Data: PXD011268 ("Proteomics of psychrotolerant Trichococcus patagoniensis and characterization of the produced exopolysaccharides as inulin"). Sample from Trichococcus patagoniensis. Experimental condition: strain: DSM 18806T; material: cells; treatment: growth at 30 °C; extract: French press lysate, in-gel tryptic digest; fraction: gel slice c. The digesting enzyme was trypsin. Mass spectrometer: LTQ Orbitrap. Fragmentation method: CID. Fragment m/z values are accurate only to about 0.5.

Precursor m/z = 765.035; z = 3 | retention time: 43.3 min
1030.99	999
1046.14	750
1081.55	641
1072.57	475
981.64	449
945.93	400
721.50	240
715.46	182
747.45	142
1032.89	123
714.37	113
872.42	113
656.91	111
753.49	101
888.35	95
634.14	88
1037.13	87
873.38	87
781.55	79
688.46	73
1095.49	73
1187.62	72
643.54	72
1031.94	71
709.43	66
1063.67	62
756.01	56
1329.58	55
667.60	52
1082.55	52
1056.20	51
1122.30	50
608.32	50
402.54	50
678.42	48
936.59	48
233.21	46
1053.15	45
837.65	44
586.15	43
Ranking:
  SDEADTIAYFKEHPLDEVTL [high, 90%]
Formula: C102H153N23O37 | Theoretical neutral mass: 2292.0798 Da | Matched intensity: 69% | Bonds covered: 6 of 19 | From protein: Riboflavin biosynthesis protein (C8U37_10799, A0A2T5ILN9) | Precursor neutral mass: 2292.083 Da | Order not shown by the fragments: S1-D2, E3-A4, T6-I7, A8-V18
What each peak is:
233.21,y2
781.55,y13^2
888.35,y15^2
945.93,y16^2
1046.14,y18^2
1030.99,b18^2
1081.55,b19^2
721.50,b19^3
1037.13,y18-H2O^2
714.37,b7-H2O
1095.49,b10-H2O
1072.57,b19-H2O^2
981.64,y17^2 or b17^2